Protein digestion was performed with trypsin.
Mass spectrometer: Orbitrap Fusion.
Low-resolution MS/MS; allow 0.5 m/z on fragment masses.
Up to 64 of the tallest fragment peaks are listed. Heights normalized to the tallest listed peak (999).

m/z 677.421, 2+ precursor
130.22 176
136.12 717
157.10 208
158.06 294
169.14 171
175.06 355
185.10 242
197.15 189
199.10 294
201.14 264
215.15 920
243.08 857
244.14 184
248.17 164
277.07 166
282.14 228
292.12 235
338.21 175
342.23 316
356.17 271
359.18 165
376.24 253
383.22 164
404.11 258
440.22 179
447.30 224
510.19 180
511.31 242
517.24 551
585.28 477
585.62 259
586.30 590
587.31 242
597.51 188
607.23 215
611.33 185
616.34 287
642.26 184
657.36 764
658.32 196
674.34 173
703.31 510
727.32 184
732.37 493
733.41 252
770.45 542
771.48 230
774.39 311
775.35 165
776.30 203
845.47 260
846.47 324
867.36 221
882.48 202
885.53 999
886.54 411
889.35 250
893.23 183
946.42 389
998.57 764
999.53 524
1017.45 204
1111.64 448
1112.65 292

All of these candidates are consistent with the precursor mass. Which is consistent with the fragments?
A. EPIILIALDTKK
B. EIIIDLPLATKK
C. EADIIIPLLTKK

Answer: B
Matches (b and y ions) = 2 for A, 9 for B and 2 for C.

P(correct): 99%
Identified fragments: y8 (885.53); a2 (215.15); b2 (243.08); y9 (998.57); y6 (657.36); y7 (770.45); y9 13C (999.53); y10 (1111.64); y8 13C (886.54); y10 13C (1112.65); b3 (356.17); y3 (376.24); y7 13C (771.48); y4 (447.30); y6 13C (658.32); b3-18 (338.21); y3-17 (359.18)